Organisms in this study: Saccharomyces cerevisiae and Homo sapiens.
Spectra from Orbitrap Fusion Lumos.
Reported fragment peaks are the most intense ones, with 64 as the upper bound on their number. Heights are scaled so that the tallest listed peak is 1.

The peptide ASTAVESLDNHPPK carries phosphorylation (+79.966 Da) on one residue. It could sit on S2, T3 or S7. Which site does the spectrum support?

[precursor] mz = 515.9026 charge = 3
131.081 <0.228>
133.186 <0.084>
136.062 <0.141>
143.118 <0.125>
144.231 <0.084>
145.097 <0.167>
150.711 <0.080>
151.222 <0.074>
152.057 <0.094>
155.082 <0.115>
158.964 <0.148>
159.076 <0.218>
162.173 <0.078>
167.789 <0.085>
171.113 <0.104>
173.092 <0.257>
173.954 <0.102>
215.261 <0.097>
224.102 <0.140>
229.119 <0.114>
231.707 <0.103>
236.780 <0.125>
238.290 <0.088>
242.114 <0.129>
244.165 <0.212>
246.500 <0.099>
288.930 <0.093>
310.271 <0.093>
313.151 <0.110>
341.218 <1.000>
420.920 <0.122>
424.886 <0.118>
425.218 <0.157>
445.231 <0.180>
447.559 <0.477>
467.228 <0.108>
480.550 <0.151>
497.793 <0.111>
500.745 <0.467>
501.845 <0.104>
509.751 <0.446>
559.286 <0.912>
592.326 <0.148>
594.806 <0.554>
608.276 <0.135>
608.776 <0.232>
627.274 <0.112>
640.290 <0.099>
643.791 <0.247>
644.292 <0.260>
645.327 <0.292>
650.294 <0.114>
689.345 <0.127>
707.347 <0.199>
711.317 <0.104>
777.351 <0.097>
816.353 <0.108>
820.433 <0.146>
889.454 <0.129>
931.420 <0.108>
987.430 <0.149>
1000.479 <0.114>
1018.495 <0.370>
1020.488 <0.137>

The modification is assigned to S7: ASTAVES(ph)LDNHPPK. Checked against y10^2 at 608.276, y11^2 at 643.791 and y8 at 987.430: S7 fits, no fit for T3. The site that agrees with b2 at 159.076, y11^2 at 643.791 and y8 at 987.430 is S7 and not S2.

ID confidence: 0.99
Fragment assignments: y3 341.218 | y11-H3PO4^2 594.806 | y9-H3PO4^2 509.751 | y9-H3PO4 1018.495 | y12-H3PO4^2 645.327 | y11^2 isotope 644.292 | int TA 173.092 | y11^2 643.791 | a2 131.081 | b2 159.076 | y2 244.165 | y6 707.347 | y8-H3PO4^2 445.231 | int TA-CO 145.097 | y8 987.430 | y5 592.326 | y7 820.433 | y10^2 608.276 | b3-H2O 242.114 | y8-H3PO4 889.454 | int TA-H2O 155.082 | int VE 229.119 | b4-H2O 313.151 | y3^2 171.113